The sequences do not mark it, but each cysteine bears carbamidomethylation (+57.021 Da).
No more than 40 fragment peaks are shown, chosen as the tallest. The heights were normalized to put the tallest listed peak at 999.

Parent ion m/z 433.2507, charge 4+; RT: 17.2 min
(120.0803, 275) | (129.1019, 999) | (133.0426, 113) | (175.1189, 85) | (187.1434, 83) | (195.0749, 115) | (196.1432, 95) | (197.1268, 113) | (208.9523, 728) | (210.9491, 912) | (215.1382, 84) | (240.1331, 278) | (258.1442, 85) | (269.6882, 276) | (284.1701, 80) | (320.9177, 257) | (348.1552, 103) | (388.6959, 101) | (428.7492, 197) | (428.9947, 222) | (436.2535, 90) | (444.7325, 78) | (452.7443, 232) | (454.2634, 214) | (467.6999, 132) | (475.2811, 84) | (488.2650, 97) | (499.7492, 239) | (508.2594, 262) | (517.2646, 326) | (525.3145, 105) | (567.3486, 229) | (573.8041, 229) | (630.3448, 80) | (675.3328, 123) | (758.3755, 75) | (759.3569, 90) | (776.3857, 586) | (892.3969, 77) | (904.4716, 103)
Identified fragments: {"y_5": 675.3328, "y_6 +T": 776.3857, "y_6 2+": 388.6959, "y_7 +K": 904.4716, "y_7 2+": 452.7443, "y_8 2+ +E": 517.2646, "y_9 2+ +I": 573.8041, "y_10 2+ +L": 630.3448, "y_1-H2O": 129.1019, "y_6-H2O": 758.3755, "y_6-NH3": 759.3569, "y_8-H2O 2+": 508.2594, "b_4-NH3": 454.2634, "b_5-NH3": 567.3486, "precursor-H2O 4+": 428.7492, "precursor-NH3 4+": 428.9947}
Hits:
#1 QIKTLIEKTNEERK 90%
PTMs: none
Elemental formula: C74H132N22O25
Error: +0.2 ppm
Bond coverage: 6 of 13
Taxon: Homo sapiens
Observed mass: 1728.974 Da
Residues the ladder does not order: Q1-T4, N10-K14

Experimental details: This one is from Homo sapiens. Urine proteins processed on an MStern blot membrane plate, digested, analysed by LC-MS/MS on a Q Exactive with a 75 min gradient in DDA mode, 4 ul injection. Conditions of this sample: material: urine; method: MStern blot, Q Exactive, 75 min gradient, DDA. The digesting enzyme was trypsin. Ion dissociation was performed by HCD.